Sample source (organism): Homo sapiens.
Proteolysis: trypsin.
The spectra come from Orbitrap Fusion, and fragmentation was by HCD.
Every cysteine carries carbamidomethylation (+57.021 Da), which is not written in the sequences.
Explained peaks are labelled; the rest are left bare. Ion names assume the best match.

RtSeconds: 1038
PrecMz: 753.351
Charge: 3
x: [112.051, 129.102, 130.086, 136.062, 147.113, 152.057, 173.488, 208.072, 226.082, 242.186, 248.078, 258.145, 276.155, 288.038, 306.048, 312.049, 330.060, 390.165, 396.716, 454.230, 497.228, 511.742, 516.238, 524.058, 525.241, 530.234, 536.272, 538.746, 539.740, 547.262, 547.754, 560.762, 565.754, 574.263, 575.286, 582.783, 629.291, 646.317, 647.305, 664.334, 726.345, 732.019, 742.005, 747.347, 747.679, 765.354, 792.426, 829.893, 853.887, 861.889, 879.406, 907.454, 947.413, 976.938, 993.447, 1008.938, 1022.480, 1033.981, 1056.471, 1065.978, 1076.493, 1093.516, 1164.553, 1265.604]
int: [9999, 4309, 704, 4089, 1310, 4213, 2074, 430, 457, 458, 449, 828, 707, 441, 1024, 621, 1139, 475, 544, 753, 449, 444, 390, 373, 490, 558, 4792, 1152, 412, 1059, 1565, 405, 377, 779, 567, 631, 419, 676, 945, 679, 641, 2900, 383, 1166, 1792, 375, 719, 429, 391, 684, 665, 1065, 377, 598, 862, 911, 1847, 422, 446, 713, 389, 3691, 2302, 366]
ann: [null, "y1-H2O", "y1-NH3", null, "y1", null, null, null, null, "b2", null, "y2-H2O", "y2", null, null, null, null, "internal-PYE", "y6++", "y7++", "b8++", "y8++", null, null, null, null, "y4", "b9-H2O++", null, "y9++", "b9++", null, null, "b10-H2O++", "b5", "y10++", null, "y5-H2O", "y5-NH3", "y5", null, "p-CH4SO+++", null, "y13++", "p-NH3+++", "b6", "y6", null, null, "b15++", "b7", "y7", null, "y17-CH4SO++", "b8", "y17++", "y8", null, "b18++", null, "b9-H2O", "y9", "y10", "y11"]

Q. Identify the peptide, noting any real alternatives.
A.
#1 KLGEM(ox)W(kyn)NNTAADDKQPYEK (strong)